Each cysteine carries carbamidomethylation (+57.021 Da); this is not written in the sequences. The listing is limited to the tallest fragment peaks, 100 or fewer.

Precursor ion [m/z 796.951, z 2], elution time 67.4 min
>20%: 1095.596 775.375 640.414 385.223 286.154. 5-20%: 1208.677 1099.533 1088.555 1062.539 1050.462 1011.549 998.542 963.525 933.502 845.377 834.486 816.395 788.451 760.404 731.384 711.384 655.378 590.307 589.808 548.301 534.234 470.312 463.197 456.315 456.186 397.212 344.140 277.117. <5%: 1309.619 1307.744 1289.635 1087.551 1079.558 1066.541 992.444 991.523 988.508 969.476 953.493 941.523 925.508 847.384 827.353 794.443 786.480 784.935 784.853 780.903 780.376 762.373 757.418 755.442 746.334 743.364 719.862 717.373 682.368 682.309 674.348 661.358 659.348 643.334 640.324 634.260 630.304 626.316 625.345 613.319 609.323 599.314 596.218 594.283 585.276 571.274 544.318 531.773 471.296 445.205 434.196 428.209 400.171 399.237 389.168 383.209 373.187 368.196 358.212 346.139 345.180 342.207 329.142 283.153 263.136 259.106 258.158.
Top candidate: WVVLPGWDPVVAVR, 99%
Mods: none | Elemental formula: C78H117N19O17 | Monoisotopic mass: 1591.8875 Da | Explained intensity: 37% | Precursor neutral mass: 1591.887 Da | Residues whose order the peaks leave open: W1-V2, P9-R14
Marked peaks: a2 (258.158), b2 (286.154), b3 (385.223), int PGWD (456.186), y10++ (548.301), y6 (640.414), y7 (755.442), y8 (941.523), b8 (953.493), y9 (998.542), y10 (1095.596), y11 (1208.677), y12 (1307.744)

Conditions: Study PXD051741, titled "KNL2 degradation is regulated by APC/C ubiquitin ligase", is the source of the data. Sample origin: Arabidopsis thaliana. Recorded for this sample: extract: IgG bead affinity purification, in-gel tryptic digest. Protein digestion was performed with trypsin. Data acquired on maXis.